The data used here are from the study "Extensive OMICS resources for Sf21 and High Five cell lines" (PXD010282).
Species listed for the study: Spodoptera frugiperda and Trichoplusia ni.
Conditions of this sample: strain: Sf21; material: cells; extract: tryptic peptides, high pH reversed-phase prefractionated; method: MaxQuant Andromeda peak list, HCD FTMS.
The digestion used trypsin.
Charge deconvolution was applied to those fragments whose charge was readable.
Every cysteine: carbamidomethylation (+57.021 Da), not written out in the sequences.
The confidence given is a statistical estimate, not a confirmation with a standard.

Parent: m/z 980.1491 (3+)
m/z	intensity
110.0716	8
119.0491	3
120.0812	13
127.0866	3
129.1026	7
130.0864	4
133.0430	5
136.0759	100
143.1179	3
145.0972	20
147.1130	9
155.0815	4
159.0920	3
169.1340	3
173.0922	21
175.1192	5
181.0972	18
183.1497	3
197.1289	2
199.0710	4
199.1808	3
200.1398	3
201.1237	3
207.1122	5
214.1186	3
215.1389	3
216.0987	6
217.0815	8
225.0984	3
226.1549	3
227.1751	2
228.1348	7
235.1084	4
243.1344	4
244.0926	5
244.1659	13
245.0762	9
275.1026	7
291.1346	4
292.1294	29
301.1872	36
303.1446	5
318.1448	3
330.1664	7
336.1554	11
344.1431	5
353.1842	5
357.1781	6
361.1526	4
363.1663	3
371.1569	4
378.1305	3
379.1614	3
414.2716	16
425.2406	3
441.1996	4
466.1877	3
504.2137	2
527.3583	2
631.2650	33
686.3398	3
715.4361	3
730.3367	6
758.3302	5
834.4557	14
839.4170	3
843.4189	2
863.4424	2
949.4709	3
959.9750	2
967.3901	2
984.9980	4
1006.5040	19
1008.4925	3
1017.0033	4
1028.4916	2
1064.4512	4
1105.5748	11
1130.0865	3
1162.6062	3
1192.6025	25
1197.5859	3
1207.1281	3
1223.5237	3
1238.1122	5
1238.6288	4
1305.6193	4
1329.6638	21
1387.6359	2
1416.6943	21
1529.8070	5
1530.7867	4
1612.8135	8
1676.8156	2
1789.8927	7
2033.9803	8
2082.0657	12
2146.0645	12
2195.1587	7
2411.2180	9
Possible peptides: {"TAYQSELLNELM[Oxidation]LSHSVGDFCIIGPK": "99%"}
Chemical formula: C129H204N32O42S2
Calculated mass: 2937.4252 Da
Explained intensity: 74%
Residues whose order the peaks leave open: T1-A2, S5-E6, M12-L13, G18-D19, F20-C21
Peak annotations:
110.0716 → H immonium
120.0812 → F immonium
129.1026 → y1-H2O
130.0864 → y1-NH3
133.0430 → C(cam) immonium
136.0759 → Y immonium
145.0972 → a2
147.1130 → y1
155.0815 → b2-H2O
173.0922 → b2
199.0710 → int(SE-H2O)
199.1808 → int(LL-CO)
200.1398 → int(LN-CO)
201.1237 → int(LS)
207.1122 → int(AY-CO)
215.1389 → int(EL-CO)
216.0987 → int(QS)
217.0815 → int(SE)
225.0984 → int(SH)
226.1549 → y2-H2O
227.1751 → int(LL)
228.1348 → int(LN)
235.1084 → int(AY)
243.1344 → int(EL)
244.0926 → int(NE)
244.1659 → y2
292.1294 → int(YQ)
301.1872 → y3
318.1448 → b3-H2O
330.1664 → int(SEL)
336.1554 → b3
357.1781 → int(LNE)
361.1526 → int(YQS-H2O)
363.1663 → int(AYQ)
379.1614 → int(YQS)
414.2716 → y4
504.2137 → int(NELM[Oxidation])
527.3583 → y5
834.4557 → y7
959.9750 → y17++
984.9980 → y18-CH4SO++
1006.5040 → y9
1008.4925 → y18-NH3++
1017.0033 → y18++
1105.5748 → y10
1130.0865 → y20++
1192.6025 → y11
1238.1122 → y22++
1329.6638 → y12
1416.6943 → y13
1612.8135 → y15-CH4SO
1676.8156 → y15
1789.8927 → y16
2082.0657 → y19-CH4SO
2146.0645 → y19
2195.1587 → y20-CH4SO
2411.2180 → y22-CH4SO